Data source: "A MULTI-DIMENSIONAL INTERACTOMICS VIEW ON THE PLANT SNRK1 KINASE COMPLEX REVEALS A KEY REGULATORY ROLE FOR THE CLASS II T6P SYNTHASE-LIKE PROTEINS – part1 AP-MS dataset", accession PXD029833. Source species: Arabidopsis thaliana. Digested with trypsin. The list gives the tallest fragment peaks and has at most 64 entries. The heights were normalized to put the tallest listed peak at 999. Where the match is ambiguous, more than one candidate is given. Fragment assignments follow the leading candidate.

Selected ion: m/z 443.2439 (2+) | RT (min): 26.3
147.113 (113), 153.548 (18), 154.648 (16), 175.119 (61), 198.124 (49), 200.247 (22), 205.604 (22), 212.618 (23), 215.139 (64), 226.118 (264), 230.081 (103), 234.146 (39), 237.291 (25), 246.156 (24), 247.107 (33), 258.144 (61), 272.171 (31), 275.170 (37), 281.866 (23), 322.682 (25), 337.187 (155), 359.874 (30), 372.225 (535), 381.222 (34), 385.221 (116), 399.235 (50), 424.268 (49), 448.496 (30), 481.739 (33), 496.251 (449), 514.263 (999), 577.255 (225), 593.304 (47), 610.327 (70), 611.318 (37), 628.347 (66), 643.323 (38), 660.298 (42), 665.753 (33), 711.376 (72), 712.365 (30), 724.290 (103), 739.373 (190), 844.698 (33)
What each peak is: 514.263 b4; 372.225 y3; 496.251 b4-18; 226.118 internal-PQ; 739.373 b6; 385.221 internal-IRD; 147.113 y1; 711.376 a6; 215.139 a2; 258.144 y2-17; 399.235 b3; 198.124 internal-PQ-28; 593.304 b5-18; 611.318 b5; 275.170 y2; 381.222 b3-18
Sequences that fit: {"EIRDPQK": "95%"}
Chemical formula: C37H64N12O13
Monoisotopic mass: 884.4716 Da
Precursor mass error: +1.9 ppm
Bonds covered: 4 of 6
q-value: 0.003
Termini: one end was not made by the enzyme